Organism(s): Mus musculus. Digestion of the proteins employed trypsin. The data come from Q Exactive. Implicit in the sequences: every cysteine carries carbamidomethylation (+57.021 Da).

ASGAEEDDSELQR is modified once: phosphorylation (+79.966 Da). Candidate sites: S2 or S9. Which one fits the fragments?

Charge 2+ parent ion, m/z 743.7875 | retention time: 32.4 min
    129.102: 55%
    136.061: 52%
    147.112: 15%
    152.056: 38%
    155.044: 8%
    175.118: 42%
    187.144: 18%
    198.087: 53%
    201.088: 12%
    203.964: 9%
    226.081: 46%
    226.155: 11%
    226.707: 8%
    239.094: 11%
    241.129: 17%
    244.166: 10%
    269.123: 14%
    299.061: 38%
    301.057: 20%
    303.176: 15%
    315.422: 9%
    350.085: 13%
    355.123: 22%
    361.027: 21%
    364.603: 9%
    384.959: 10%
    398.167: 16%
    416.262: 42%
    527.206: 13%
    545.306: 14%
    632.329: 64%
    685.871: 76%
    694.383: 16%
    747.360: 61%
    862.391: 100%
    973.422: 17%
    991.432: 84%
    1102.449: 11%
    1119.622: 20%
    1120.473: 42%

AS[+79.9663]GAEEDDSELQR, with S2 as the site. Fits S2, not S9: y5 at 632.329, y7 at 862.391 and y8 at 991.432.

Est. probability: 99%
Ions assigned:
175.118: y1
198.087: b3-H3PO4
201.088: int AE
269.123: b4-H3PO4
303.176: y2
398.167: b5-H3PO4
416.262: y3
527.206: b6-H3PO4
545.306: y4
632.329: y5
747.360: y6
862.391: y7
973.422: y8-H2O
991.432: y8
1102.449: y9-H2O
1120.473: y9